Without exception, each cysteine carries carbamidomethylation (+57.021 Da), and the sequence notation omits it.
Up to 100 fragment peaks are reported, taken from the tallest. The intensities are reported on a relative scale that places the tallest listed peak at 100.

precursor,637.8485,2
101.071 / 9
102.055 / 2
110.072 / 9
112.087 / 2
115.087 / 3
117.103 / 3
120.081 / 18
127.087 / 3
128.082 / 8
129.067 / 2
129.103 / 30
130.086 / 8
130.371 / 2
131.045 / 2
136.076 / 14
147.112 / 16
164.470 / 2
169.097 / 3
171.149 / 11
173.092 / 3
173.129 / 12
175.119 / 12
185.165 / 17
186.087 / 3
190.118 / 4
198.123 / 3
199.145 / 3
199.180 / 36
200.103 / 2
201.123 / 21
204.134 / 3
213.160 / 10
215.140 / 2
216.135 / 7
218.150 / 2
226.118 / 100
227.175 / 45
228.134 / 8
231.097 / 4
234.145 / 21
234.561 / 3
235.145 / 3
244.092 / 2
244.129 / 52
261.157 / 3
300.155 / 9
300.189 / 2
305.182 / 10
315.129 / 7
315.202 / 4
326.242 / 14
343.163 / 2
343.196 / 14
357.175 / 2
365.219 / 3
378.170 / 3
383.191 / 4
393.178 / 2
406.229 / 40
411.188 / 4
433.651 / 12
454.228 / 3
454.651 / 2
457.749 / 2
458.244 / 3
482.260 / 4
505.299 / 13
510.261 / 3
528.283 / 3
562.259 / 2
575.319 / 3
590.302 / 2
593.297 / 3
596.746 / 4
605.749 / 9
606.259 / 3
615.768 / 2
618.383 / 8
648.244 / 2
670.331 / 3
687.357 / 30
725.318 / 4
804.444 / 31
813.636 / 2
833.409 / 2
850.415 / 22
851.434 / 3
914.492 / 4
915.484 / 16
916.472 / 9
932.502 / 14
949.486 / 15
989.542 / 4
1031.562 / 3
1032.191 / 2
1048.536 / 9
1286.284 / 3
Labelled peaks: y1 +K (147.11) | y2 +S (234.15) | y3 +A (305.18) | y4 +T (406.23) | y5 +V (505.30) | y6 +L (618.38) | y8 +GE (804.44) | y9 +Q (932.50) | y10 +V (1031.56) | b1 +(+43.01)-S (131.05) | b2 +L (244.13) | b3 +V (343.20) | y1-H2O (129.10) | y1-NH3 (130.09) | y9-H2O (914.49) | y9-NH3 (915.48) | y9-H2O++ (457.75) | y9-NH3++ (458.24) | b2-H2O (226.12) | b4-NH3 (454.23) | b5-H2O (510.26) | a2 (216.14) | a3 (315.20) | int TA (173.09) | int VT-CO (173.13) | int LV-CO (185.17) | int QG (186.09) | int VT (201.12) | int LV (213.16) | int VQ (228.13) | int GEL (300.16) | int QGE (315.13) | Imm-Q (101.07) | Imm-E (102.06) | y2 isotope (235.15)
Candidate sequences:
1. (+43.01)-SLVQGELVTASK, 99%
Mods: carbamylation on the N-terminus
Chemical formula: C54H95N15O20
Calculated monoisotopic mass: 1273.6878 Da
Cleavages seen: 10 of 11
Taxon: Homo sapiens
Precursor neutral mass: 1273.682 Da
Order not fixed by the main ion series: G5-E6

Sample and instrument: Source organism: Homo sapiens. Sample conditions: material: lung tissue; clinical group: adjacent non-tumor lung; method: label-free LC-MS/MS, Q Exactive, basic reversed-phase fractionation; fraction: bRPLC fraction 10. Digestion was done with trypsin. Fragment ions were generated by HCD.